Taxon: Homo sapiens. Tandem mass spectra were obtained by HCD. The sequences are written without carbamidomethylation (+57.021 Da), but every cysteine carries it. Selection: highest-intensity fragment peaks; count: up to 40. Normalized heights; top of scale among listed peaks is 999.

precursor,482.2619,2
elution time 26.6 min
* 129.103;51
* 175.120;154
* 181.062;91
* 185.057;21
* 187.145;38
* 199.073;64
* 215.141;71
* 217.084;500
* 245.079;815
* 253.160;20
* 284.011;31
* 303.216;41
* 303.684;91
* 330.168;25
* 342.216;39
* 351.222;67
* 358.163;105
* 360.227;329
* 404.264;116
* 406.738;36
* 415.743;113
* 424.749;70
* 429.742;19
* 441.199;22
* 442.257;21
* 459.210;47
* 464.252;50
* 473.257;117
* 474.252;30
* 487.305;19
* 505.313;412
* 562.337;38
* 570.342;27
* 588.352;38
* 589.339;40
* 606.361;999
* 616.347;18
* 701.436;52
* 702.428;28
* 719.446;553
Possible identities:
#1 DELTTTKR (prob. 99%)
Formula: C39H70N12O16; Theoretical neutral mass: 962.5033 Da; Precursor error: +6.2 ppm; Protein match: Protein phosphatase 1 regulatory subunit 21 (PPP1R21, Q6ZMI0); Residues: 729-736
Identified fragments: 606.361 y5; 245.079 b2; 719.446 y6; 217.084 a2; 505.313 y4; 360.227 y6++; 175.120 y1; 473.257 precursor-H2O++; 404.264 y3; 415.743 y7-H2O++; 358.163 b3; 303.684 y5++; 215.141 internal LT; 424.749 y7++; 351.222 y6-H2O++; 701.436 y6-H2O; 459.210 b4; 303.216 y2; 589.339 y5-NH3; 187.145 internal LT-CO; 588.352 y5-H2O; 330.168 a3; 441.199 b4-H2O; 253.160 y4++; 487.305 y4-H2O